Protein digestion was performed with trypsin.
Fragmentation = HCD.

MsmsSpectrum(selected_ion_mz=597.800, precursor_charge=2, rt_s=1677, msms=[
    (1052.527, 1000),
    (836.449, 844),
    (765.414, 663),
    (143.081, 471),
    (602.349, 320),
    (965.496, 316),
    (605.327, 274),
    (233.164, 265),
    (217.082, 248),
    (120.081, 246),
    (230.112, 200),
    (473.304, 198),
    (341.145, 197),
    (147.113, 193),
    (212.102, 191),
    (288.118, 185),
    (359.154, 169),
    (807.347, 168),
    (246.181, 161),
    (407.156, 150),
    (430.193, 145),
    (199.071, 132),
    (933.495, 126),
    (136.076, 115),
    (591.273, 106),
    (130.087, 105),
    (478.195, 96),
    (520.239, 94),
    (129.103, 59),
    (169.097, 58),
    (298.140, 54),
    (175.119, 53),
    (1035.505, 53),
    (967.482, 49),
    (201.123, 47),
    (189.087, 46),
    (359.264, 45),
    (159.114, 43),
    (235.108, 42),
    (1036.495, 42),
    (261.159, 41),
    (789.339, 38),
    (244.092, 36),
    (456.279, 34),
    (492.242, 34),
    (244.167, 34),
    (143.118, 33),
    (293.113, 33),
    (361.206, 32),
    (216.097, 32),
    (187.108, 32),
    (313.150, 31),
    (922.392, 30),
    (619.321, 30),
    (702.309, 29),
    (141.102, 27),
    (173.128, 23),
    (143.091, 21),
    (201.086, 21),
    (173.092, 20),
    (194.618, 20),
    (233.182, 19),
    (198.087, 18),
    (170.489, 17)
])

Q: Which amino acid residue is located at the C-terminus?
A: Residue: lysine (K).

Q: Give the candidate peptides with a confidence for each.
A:
#1 (carb)-VSEAYENLVK [90%]

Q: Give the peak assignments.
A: 147.113 y1 +K, 246.181 y2 +V, 359.264 y3 +L, 473.304 y4 +N, 602.349 y5 +E, 765.414 y6 +Y, 836.449 y7 +A, 965.496 y8 +E, 1052.527 y9 +S, 143.081 b1 +(carb)-V, 230.112 b2 +S, 359.154 b3 +E, 430.193 b4 +A, 129.103 y1-H2O, 130.087 y1-NH3, 456.279 y4-NH3, 1035.505 y9-NH3, 212.102 b2-H2O, 341.145 b3-H2O, 173.092 internal-EA-CO, 189.087 internal-SE-CO, 199.071 internal-SE-H2O, 201.086 internal-EA, 216.097 internal-EN-CO, 217.082 internal-SE, 235.108 internal-AY, 244.092 internal-EN, 288.118 internal-SEA, 293.113 internal-YE, 407.156 internal-YEN, 478.195 internal-AYEN, 520.239 internal-YENL, 136.076 imm Y

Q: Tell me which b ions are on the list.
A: b1, b2, b3 and b4.

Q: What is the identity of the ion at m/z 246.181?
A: Ion: y2. m/z: 246.181. Corresponds to the last 2 residues (VK), charge 1+.